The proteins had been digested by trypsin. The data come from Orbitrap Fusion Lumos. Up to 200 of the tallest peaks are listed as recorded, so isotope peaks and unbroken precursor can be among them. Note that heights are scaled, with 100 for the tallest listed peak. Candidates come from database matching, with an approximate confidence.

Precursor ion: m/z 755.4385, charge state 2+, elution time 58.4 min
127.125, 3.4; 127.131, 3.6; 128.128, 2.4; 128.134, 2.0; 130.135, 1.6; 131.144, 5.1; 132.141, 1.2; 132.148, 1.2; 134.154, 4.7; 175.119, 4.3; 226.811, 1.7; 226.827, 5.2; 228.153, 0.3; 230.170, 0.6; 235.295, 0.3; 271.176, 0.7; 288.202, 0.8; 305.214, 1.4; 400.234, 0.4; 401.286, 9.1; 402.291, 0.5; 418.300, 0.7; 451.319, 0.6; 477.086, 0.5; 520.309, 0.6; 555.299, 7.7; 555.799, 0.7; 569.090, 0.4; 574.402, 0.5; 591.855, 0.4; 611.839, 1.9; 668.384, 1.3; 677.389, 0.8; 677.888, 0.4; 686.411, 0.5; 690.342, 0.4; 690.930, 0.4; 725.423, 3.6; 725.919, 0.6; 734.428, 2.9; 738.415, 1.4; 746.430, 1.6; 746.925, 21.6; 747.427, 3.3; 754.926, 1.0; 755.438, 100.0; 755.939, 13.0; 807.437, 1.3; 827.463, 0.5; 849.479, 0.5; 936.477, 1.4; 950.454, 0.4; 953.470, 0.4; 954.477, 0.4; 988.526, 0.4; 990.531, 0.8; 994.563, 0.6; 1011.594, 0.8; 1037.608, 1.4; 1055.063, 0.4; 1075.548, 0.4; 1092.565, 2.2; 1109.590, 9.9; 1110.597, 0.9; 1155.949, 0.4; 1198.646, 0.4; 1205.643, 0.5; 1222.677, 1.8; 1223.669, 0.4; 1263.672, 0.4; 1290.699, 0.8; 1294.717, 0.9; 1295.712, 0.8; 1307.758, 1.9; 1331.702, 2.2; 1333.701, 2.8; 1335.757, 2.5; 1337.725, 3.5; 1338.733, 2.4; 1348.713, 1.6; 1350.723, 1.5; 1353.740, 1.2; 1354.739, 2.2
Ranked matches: {"[TMTpro]-LREYQDIIR": "99%"}
Mods: a TMTpro tag on the N-terminus
Chemical formula: C61[13C]7H113N17[15N]2O19
Theoretical neutral mass: 1508.8636 Da
Bond coverage: 7 of 8
Measured neutral mass: 1508.862 Da
Stretches of unproven order: Y4-Q5
Matched peaks: 127.125 tag reporter, 127.131 tag reporter, 128.128 tag reporter, 128.134 tag reporter, 130.135 tag reporter, 131.144 tag reporter, 132.141 tag reporter, 132.148 tag reporter, 134.154 tag reporter, 175.119 y1, 271.176 y2-NH3, 288.202 y2, 305.214 cleaved tag, 401.286 y3, 402.291 y3 isotope, 418.300 b1, 555.299 b6^2, 555.799 b6^2 isotope, 574.402 b2, 611.839 b7^2, 668.384 b8^2, 686.411 b3-NH3, 746.430 parent-H2O^2, 746.925 parent-NH3^2, 747.427 parent-NH3^2 isotope, 755.438 parent^2, 755.939 parent^2 isotope, 807.437 y6, 849.479 b4-NH3, 936.477 y7, 994.563 b5, 1075.548 y8-NH3, 1109.590 b6, 1110.597 b6 isotope, 1205.643 b7-NH3, 1222.677 b7, 1307.758 a8, 1335.757 b8